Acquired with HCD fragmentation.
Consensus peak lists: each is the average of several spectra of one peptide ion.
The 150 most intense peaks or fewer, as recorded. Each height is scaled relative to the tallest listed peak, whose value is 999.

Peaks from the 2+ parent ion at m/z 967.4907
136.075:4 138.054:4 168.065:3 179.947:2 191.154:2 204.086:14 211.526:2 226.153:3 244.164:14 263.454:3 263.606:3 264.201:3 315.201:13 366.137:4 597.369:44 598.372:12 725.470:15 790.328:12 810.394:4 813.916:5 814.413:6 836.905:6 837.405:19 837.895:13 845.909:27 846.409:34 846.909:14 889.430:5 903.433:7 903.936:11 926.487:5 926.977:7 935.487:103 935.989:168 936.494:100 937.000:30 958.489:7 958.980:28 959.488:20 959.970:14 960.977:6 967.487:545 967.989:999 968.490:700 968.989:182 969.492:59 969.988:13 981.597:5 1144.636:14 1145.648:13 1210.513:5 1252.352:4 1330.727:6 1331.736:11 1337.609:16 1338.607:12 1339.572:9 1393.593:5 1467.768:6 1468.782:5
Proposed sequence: VGYM(ox)HWYQQKPGKAPK
Confidence: 98%
Other possibilities: none
Molecular formula: C90H132N24O22S
Intensity explained: 94%
Bond coverage: 9 of 15
Peak identities:
| m/z | ion |
|---|---|
| 136.075 | immonium Y |
| 226.153 | y2-H2O |
| 244.164 | y2 |
| 315.201 | y3 |
| 597.369 | y6 |
| 598.372 | y6 13C |
| 725.470 | y7 |
| 790.328 | b6 |
| 810.394 | b13²⁺ |
| 836.905 | b14-H2O²⁺ |
| 837.405 | b14-NH3²⁺ |
| 837.895 | b14-NH3²⁺ 13C |
| 845.909 | b14²⁺ |
| 846.409 | b14²⁺ 13C |
| 846.909 | b14²⁺ 13C2 |
| 889.430 | y14²⁺ |
| 935.487 | prec-CH4SO²⁺ |
| 935.989 | prec-CH4SO²⁺ 13C |
| 936.494 | prec-CH4SO²⁺ 13C2 |
| 937.000 | prec-CH4SO²⁺ 13C3 |
| 958.489 | prec-H2O²⁺ |
| 958.980 | prec-NH3²⁺ |
| 959.488 | prec-NH3²⁺ 13C |
| 967.487 | prec²⁺ |
| 967.989 | prec²⁺ 13C |
| 968.490 | prec²⁺ 13C2 |
| 968.989 | prec²⁺ 13C3 |
| 981.597 | y9 |
| 1144.636 | y10 |
| 1145.648 | y10 13C |
| 1330.727 | y11 |
| 1337.609 | b10 |
| 1338.607 | b10 13C |
| 1467.768 | y12 |
| 1468.782 | y12 13C |